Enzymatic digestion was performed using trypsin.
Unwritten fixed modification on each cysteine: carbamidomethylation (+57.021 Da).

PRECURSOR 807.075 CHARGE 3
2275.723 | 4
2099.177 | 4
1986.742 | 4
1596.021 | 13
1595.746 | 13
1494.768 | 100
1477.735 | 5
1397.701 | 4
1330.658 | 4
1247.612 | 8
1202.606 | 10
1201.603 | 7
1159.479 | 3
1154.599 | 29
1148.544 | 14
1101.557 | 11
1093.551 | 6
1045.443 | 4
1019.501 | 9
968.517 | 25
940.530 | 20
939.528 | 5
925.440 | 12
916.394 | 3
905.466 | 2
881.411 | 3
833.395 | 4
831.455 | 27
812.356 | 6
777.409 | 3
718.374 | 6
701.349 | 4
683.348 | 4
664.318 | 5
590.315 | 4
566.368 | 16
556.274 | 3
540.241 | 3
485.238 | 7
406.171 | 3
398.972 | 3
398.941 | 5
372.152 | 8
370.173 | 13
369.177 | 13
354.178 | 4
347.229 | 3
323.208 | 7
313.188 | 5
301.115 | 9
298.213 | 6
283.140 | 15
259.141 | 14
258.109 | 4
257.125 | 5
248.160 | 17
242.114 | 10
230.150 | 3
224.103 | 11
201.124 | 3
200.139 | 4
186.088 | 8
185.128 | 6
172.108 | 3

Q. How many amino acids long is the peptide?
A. It has 23 residues.

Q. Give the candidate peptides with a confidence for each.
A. SPGQAADANLPSGVWHLQNEVTK, 0.99

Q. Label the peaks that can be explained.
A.
1494.77 → y13+
1154.60 → y9+
831.46 → y7+
968.52 → y8+
248.16 → y2+
283.14 → int(PGQ)
1148.54 → b13-H2O+
370.17 → b4+
925.44 → b10+
224.10 → b3-H2O+
242.11 → b3+
301.12 → int(DAN)
372.15 → int(QNE)
186.09 → int(GQ)
1247.61 → b14-H2O+
485.24 → int(LQNE)
812.36 → b9+
718.37 → y6+
664.32 → int(PSGVWH)
1477.74 → y13-NH3+
257.13 → int(GQA)
590.32 → y5+
701.35 → y6-NH3+
354.18 → int(PGQA)
258.11 → int(AAD)
201.12 → int(VT)
347.23 → y3+
540.24 → int(PGQAAD)
230.15 → y2-H2O+